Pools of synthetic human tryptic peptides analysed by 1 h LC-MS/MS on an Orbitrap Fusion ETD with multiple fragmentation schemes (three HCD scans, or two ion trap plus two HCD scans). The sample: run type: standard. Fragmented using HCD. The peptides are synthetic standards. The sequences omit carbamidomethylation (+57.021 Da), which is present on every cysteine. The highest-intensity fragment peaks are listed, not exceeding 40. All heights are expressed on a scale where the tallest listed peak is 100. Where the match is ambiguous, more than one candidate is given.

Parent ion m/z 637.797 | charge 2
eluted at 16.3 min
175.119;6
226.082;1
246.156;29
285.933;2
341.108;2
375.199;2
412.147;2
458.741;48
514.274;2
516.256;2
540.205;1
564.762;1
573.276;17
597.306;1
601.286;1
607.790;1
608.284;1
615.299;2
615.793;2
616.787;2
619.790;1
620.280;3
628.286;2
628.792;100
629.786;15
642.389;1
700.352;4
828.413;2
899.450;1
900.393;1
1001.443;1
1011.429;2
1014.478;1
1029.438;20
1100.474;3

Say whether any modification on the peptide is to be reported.
Nope.

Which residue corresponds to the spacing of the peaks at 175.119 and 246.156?
The residue matching the gap of 71.037 is alanine (A), residue mass 71.037.

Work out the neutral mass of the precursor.
1273.579 Da. Working: subtract the proton mass 1.00728 from the m/z, then multiply by 2.

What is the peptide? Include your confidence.
ENDAQWREAR
Confidence: 0.99

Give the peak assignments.
y(1) 175.119
y(2) 246.156
y(3) 375.199
y(7)^2 458.741
y(8)^2 516.256
y(9)^2 573.276
b(7) 900.393
b(8) 1029.438
b(9) 1100.474
y(4)-NH3 514.274
y(5)-NH3 700.352
y(6)-NH3 828.413
y(7)-NH3 899.450
y(8)-NH3 1014.478
y(9)-NH3^2 564.762
b(2)-H2O 226.082
b(3)-H2O 341.108
b(4)-H2O 412.147
b(5)-H2O 540.205
b(8)-H2O 1011.429
a(8) 1001.443
precursor-H2O^2 628.792

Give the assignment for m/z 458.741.
That's y(7)^2 at m/z 458.741, in other words the last 7 residues (AQWREAR), charge 2+.

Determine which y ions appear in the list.
y1, y2, y3, y7, y8 and y9.